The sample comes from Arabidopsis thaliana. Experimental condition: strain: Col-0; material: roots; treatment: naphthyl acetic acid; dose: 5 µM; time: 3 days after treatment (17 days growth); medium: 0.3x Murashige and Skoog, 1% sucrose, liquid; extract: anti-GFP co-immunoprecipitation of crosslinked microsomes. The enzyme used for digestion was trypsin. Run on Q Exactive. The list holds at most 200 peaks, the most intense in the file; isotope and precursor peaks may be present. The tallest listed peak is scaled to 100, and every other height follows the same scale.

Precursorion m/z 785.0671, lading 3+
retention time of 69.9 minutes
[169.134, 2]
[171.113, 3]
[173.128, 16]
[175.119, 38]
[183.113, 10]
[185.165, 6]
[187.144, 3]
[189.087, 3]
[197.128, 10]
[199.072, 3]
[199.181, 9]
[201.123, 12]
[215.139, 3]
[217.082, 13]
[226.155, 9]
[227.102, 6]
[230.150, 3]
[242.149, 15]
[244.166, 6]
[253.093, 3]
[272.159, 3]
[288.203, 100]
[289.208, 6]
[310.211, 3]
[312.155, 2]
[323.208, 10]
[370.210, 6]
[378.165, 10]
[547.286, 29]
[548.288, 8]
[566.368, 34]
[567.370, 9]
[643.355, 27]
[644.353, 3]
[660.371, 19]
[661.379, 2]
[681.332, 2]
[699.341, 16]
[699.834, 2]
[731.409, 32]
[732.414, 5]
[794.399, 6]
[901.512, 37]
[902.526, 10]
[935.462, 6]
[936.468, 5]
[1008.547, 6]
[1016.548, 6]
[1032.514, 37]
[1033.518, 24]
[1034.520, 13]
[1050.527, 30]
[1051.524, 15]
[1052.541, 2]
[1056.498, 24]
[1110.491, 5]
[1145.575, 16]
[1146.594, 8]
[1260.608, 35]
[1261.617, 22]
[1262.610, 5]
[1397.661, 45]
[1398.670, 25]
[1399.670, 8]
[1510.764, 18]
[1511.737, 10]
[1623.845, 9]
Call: ISEETGLLLHDEDGLAISGDIR, very high
Chemical formula: C100H165N27O38
Calculated monoisotopic mass: 2352.1809 Da
Precursor error: -0.6 ppm
Matched intensity: 64%
Bonds covered: 13 of 21
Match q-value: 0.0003
Residues whose order the peaks leave open: I1-S2, E3-L7, G14-L15, S18-D20
Peak identities:
- y2, 288.203
- y13, 1397.661
- y1, 175.119
- y9, 901.512
- y12, 1260.608
- y7, 731.409
- y5, 547.286
- y6-17, 643.355
- y13 isotope, 1398.670
- y12 isotope, 1261.617
- y6, 660.371
- y14, 1510.764
- y11, 1145.575
- a2, 173.128
- y13^2, 699.341
- int. GLA, 242.149
- int. SE, 217.082
- b2, 201.123
- b2-18, 183.113
- y15, 1623.845
- y13 2nd isotope, 1399.670
- y5 isotope, 548.288
- y10, 1016.548
- y2 isotope, 289.208
- y7 isotope, 732.414
- y12 2nd isotope, 1262.610
- int. GL, 171.113
- int. HD, 253.093
- int. SE-18, 199.072
- y6-17 isotope, 644.353
- int. SE-28, 189.087
- int. TGL, 272.159
- b3-18, 312.155
- y6 isotope, 661.379